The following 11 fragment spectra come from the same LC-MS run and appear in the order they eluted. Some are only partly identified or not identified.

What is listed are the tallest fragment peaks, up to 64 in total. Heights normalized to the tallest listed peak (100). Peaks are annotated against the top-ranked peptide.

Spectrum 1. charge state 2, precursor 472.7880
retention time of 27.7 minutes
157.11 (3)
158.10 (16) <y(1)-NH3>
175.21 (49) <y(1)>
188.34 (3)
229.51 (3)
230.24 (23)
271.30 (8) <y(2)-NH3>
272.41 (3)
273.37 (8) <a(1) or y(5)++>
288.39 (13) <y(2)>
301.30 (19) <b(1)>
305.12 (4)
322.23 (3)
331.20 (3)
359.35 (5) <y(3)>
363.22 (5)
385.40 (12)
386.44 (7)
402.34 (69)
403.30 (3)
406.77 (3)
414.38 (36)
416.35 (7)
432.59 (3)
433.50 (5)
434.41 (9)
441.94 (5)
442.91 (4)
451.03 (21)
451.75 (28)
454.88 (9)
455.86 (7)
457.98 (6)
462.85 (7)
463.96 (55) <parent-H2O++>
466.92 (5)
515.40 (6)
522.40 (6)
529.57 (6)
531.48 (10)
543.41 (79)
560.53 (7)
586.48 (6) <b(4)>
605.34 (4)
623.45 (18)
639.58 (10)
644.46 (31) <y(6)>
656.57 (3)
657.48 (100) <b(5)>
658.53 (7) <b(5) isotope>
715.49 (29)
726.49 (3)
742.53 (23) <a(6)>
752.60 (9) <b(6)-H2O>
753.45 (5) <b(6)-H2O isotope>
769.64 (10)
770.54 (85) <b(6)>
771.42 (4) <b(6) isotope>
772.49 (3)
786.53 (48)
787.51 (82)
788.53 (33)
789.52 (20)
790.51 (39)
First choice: [TMT6plex]-AVADAIR
Chance of being right: 0.25
Other candidates: another sequence or form (0.75)

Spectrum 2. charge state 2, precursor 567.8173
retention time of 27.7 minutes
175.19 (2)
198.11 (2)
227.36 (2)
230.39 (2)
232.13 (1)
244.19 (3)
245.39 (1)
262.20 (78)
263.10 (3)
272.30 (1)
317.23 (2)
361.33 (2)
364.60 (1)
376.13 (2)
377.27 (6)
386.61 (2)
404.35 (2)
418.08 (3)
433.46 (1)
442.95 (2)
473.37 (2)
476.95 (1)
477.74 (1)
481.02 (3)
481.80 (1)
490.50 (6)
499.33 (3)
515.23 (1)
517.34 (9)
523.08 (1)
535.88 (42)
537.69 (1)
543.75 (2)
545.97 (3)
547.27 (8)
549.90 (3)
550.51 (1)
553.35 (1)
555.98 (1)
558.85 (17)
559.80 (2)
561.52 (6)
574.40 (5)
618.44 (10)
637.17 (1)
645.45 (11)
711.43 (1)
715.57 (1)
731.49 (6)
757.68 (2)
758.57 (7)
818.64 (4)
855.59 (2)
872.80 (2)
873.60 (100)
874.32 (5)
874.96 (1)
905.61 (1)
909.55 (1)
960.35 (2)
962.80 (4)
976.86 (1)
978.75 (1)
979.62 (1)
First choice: not identified

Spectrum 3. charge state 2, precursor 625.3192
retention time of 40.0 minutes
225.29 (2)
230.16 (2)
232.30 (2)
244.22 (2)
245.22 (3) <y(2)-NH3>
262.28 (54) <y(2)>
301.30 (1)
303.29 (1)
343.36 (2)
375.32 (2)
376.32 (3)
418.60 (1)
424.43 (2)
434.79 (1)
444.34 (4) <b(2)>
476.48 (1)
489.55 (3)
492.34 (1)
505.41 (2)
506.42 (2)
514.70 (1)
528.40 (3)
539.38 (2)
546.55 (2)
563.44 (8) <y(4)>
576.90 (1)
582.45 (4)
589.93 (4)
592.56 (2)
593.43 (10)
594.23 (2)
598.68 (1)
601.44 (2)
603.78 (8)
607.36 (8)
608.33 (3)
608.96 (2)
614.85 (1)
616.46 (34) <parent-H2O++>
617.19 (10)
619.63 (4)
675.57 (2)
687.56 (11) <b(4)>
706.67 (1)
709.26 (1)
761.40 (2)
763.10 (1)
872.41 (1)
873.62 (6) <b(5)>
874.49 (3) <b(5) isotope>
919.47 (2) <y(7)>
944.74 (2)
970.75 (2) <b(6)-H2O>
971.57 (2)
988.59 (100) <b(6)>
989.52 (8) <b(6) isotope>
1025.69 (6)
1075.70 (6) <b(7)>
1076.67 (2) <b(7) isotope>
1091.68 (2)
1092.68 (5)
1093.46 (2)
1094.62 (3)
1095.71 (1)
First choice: [TMT6plex]-TLNEWDSR
Chance of being right: 0.70
Other candidates: another sequence or form (0.30)

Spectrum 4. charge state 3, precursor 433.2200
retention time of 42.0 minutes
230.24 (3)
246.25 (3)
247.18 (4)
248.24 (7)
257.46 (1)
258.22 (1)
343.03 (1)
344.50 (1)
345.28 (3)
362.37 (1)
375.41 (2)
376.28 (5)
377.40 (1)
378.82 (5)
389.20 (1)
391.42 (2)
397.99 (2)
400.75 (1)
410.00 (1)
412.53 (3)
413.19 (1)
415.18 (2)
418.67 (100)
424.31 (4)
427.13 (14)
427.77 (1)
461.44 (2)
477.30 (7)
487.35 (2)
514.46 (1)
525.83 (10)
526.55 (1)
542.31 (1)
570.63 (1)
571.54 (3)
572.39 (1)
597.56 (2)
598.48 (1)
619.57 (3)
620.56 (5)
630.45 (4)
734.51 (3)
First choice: no reliable match

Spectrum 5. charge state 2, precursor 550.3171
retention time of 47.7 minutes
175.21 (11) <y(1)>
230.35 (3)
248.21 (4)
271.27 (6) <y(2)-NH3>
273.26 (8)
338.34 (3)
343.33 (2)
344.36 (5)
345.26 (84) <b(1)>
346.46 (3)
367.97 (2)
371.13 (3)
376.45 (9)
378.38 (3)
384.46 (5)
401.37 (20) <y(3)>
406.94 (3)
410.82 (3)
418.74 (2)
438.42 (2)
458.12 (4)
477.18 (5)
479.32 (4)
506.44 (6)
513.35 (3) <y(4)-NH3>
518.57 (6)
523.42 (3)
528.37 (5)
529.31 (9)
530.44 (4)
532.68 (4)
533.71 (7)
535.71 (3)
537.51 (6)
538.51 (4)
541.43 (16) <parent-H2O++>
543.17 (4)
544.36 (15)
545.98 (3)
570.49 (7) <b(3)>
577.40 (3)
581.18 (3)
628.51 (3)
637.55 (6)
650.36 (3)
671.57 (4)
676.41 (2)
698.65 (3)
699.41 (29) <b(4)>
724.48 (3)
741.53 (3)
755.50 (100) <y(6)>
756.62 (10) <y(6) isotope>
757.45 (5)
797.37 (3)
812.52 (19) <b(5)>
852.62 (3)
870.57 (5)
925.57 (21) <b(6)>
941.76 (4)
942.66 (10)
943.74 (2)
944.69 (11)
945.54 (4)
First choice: [TMT6plex]-DPQEILR
Chance of being right: 0.55
Other candidates: another sequence or form (0.45)

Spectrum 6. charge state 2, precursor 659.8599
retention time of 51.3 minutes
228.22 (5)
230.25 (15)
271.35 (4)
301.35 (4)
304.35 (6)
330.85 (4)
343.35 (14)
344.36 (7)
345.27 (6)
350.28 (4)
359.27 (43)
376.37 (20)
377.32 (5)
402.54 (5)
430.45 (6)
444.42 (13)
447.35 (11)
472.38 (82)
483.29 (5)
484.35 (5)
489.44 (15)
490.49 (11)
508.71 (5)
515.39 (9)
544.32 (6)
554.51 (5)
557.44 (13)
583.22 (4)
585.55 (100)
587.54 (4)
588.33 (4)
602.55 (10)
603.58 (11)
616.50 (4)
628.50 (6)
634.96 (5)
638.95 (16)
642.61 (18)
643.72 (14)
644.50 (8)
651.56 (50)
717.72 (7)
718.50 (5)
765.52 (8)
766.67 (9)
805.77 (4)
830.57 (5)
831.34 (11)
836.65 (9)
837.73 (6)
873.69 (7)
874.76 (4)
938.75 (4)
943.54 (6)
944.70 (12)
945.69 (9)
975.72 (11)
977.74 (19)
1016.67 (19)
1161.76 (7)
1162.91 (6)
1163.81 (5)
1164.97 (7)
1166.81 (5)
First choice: none found

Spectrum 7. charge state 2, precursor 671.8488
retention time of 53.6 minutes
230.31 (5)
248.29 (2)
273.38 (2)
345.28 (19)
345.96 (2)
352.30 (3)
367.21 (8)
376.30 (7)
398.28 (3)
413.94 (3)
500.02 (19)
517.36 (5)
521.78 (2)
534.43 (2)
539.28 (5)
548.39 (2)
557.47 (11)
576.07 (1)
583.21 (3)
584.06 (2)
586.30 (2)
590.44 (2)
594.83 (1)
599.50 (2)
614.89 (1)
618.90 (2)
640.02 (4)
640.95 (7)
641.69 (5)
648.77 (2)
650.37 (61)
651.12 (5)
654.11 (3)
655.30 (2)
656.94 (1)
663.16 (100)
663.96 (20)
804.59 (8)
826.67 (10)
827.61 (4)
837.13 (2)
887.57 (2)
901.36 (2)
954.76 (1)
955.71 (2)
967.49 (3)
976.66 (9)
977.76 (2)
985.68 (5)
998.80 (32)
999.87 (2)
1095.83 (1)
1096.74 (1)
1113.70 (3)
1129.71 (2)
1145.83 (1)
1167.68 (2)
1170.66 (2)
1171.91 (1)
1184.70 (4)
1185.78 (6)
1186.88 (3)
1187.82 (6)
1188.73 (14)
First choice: unassigned

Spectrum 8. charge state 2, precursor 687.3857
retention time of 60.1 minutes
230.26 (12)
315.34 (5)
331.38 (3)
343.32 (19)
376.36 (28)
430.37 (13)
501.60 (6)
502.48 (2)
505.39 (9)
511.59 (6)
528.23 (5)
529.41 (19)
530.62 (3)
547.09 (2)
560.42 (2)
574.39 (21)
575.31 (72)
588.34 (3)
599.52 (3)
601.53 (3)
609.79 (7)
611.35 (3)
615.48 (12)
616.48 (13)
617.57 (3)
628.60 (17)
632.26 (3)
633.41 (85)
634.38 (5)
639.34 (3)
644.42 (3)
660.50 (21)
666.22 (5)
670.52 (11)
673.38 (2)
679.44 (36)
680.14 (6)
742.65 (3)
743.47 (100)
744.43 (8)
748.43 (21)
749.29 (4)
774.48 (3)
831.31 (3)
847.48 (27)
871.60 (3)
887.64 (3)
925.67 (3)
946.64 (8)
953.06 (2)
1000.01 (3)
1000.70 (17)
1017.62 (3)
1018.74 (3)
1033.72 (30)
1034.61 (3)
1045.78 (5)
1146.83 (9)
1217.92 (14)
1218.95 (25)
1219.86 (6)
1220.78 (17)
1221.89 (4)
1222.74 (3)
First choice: unassigned

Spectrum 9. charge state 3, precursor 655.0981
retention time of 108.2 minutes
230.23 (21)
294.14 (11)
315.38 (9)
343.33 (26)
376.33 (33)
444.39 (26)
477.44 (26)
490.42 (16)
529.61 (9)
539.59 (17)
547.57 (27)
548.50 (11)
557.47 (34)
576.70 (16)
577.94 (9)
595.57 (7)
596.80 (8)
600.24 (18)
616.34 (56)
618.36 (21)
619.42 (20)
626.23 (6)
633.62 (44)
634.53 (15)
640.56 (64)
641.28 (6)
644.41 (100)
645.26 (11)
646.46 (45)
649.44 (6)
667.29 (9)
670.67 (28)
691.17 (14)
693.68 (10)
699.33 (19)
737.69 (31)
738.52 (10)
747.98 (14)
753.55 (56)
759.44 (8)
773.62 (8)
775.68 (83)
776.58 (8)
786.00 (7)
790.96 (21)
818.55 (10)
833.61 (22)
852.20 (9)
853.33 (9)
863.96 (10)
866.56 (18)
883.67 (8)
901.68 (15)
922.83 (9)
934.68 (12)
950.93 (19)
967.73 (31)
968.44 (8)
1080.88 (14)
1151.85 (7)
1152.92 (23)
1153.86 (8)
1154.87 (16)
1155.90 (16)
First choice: not identified

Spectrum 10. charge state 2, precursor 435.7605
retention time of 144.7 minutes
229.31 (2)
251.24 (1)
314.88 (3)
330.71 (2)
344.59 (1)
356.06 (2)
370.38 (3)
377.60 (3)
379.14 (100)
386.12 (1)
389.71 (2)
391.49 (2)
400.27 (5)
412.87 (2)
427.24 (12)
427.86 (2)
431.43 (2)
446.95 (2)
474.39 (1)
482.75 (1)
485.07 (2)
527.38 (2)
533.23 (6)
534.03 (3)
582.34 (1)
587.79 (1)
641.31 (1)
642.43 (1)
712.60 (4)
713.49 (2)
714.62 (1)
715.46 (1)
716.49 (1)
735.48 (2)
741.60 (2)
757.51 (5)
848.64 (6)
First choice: unassigned

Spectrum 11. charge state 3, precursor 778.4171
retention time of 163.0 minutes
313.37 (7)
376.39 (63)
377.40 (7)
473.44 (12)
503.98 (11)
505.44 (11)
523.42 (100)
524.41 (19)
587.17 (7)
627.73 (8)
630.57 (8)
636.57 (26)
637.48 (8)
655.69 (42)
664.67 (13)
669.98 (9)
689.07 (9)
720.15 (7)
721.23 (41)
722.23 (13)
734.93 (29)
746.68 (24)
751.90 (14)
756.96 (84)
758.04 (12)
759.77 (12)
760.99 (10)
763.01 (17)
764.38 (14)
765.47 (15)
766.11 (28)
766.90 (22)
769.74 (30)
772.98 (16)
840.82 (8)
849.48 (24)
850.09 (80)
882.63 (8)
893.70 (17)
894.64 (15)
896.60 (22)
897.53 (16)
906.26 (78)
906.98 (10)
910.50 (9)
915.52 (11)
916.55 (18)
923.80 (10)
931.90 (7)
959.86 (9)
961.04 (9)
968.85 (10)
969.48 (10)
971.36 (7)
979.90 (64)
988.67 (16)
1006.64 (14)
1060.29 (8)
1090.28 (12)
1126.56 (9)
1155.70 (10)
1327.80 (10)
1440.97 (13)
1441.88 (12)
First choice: unidentified

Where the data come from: Derived from Mus musculus. Conditions of this sample: strain: Diversity Outbred; material: heart; mixed in run: 10 mice of ages 6, 12 and 18 months, both sexes. Protease used: trypsin. Tandem mass spectra were obtained on Orbitrap Fusion by means of CID fragmentation. Fragment tolerance: 0.5 m/z.